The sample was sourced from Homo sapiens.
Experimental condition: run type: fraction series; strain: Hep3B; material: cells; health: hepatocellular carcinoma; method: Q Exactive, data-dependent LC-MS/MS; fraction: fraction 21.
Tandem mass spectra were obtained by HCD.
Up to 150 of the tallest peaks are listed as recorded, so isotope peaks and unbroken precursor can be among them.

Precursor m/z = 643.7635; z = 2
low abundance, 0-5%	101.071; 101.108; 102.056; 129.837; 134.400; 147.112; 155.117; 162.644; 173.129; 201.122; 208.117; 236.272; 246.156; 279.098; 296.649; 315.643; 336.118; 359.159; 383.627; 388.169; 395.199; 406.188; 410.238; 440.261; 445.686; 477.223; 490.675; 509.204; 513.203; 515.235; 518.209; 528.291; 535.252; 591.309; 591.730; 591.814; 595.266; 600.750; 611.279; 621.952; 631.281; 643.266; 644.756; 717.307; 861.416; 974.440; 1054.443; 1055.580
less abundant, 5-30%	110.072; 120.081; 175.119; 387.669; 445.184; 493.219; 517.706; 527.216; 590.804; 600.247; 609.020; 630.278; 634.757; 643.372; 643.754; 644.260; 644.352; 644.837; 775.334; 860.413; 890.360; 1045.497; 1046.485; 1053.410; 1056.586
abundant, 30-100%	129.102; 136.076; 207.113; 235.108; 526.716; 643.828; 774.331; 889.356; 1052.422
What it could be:
- SFYDGSHSC(cam)AR (99%)
Modified residues: carbamidomethylation on C9
Elemental formula: C53H75N17O19S
Theoretical neutral mass: 1285.5146 Da
Explained intensity: 65%
Backbone bonds with an ion: 10 of 10
Protein: S-methyl-5'-thioadenosine phosphorylase (MTAP, Q13126)
Matched peaks: 110.072 is imm(H), 120.081 is imm(F), 136.076 is imm(Y), 175.119 is y1, 207.113 is a2, 208.117 is a2 13C, 235.108 is b2, 246.156 is y2, 279.098 is internal YD, 315.643 is y5^2, 336.118 is internal YDG, 359.159 is y6^2, 387.669 is y7^2, 388.169 is y7^2 13C, 406.188 is y3, 445.184 is y8^2, 445.686 is y8^2 13C, 493.219 is y4, 513.203 is b4, 517.706 is y9-H2O^2, 518.209 is y9-H2O^2 13C, 526.716 is y9^2, 527.216 is y9^2 13C, 591.730 is y10-NH3^2, 600.247 is y10^2, 600.750 is y10^2 13C, 630.278 is y5, 631.281 is y5 13C, 634.757 is precursor-H2O^2, 717.307 is y6, 774.331 is y7, 775.334 is y7 13C, 889.356 is y8, 890.360 is y8 13C, 1052.422 is y9